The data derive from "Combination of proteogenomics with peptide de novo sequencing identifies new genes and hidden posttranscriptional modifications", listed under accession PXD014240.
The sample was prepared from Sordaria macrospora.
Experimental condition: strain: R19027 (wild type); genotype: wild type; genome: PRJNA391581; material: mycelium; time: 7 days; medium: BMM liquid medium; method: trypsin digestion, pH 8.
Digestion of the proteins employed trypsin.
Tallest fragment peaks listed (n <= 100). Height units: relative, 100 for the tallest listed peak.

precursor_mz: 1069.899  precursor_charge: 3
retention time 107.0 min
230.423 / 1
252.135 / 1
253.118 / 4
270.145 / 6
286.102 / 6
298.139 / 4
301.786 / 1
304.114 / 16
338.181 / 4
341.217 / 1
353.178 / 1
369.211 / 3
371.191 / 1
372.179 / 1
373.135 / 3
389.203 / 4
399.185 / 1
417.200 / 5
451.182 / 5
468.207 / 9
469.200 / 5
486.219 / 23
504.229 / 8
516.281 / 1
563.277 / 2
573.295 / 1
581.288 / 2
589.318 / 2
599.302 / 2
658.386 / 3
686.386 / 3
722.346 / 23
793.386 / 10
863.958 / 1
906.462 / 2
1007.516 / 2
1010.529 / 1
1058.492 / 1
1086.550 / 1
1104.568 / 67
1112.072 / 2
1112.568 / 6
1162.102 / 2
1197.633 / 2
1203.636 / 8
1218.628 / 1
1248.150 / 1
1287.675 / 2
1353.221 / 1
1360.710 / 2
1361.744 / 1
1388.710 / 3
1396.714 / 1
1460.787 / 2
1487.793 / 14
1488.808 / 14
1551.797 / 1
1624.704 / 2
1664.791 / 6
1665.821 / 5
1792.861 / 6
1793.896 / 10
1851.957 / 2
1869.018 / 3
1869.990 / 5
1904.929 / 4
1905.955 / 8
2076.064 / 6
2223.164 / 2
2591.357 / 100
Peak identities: 338.181 (y2 +YR), 722.346 (y6), 793.386 (y7 +A), 906.462 (y8 +L), 1007.516 (y9 +T), 1104.568 (y10 +P), 1203.636 (y11 +V), 1905.955 (y17), 2076.064 (y19 +GL), 2223.164 (y20 +F), 1112.072 (y20^2+), 2591.357 (y24), 304.114 (b3 +STD), 417.200 (b4 +I), 504.229 (b5 +S), 1086.550 (y10-18), 1287.675 (y24-17^2+), 1551.797 (y29-18^2+), 286.102 (b3-18), 399.185 (b4-18), 486.219 (b5-18), 599.302 (b6-18), 389.203 (a4), 252.135 (int. PTA-18), 270.145 (int. PTA), 369.211 (int. PTAV), 451.182 (int. TGEY), 516.281 (int. PTAVF)
Sequence: STDISIPTAVFGLIQND(-h2o)HLVPTLAPTGEYR 0.25
Precursor neutral mass: 3206.675 Da